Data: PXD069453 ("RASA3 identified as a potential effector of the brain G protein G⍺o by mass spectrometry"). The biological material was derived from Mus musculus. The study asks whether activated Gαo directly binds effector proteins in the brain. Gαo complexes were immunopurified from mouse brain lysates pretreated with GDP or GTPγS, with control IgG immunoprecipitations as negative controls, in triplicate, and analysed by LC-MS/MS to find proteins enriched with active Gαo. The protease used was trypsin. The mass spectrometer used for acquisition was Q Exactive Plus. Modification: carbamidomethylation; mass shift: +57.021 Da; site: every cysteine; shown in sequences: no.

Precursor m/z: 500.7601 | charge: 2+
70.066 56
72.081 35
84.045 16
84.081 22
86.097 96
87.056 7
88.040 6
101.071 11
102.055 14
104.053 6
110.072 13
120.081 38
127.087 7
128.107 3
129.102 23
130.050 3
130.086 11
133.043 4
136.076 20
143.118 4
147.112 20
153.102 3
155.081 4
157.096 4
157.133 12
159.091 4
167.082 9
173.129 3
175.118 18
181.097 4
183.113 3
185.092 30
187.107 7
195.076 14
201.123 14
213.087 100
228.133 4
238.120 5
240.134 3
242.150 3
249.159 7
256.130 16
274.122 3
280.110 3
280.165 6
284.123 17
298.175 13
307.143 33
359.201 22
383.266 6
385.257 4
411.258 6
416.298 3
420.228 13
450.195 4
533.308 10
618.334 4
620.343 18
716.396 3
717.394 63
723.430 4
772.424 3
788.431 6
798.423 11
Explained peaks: y1 at 147.112; y2 at 307.143; y3 at 420.228; y4 at 533.308; y5 at 620.343; y6 at 717.394; y6²⁺ at 359.201; y7 at 788.431; b2 at 213.087; b3 at 284.123; y1-H2O at 129.102; y1-NH3 at 130.086; b2-H2O at 195.076; b5-H2O at 450.195; a2 at 185.092; a3 at 256.130; internal SL-CO at 173.129; internal SL-H2O at 183.113; internal SL at 201.123; internal LC at 274.122; internal PSL-H2O at 280.165; internal PSL at 298.175; internal PSLL at 411.258; imm P at 70.066; imm E-H2O at 84.045; imm K-NH3 at 84.081; imm L/I at 86.097; imm E at 102.055; imm C(cam) at 133.043
Best match: [Delta:H(2)C(2)]-EGAPSLLCK
Match confidence: more likely than not
Measured neutral mass: 999.506 Da